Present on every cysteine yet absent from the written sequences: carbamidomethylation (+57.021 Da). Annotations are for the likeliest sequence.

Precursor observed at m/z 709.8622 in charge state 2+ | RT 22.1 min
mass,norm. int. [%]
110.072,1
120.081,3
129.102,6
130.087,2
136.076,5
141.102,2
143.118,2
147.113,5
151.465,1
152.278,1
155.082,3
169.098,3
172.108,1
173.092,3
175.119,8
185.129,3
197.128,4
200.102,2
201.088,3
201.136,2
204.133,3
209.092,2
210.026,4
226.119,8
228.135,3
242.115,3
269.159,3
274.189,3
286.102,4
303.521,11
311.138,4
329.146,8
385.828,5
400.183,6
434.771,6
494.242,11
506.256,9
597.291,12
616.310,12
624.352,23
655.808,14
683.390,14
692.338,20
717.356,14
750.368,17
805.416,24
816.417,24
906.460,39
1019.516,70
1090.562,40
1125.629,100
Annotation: y1-H2O (129.10), y1-NH3 (130.09), y1 (147.11), a2 (173.09), b2 (201.09), y2 (204.13), b3-H2O (311.14), b3 (329.15), b4 (400.18), y5 (506.26), b6-NH3 (597.29), y8 (805.42), y9 (906.46), y11 (1090.56)
Top hit: AEQALTDALNSTGK
Reliability: secure
Other possibilities: none in contention
Calculated mass: 1417.7049 Da
Share of listed intensity explained: 29%
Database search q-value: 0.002
Precursor neutral mass: 1417.710 Da

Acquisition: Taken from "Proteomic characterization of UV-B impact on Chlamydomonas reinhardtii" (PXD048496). In terms of species, the sample is from Chlamydomonas reinhardtii. Sample conditions: material: cells, membrane-enriched pellet; treatment: control (UV-B blocked); time: 16 h; medium: High Salt Medium. Digested with trypsin. The peptides were measured on Q Exactive HF.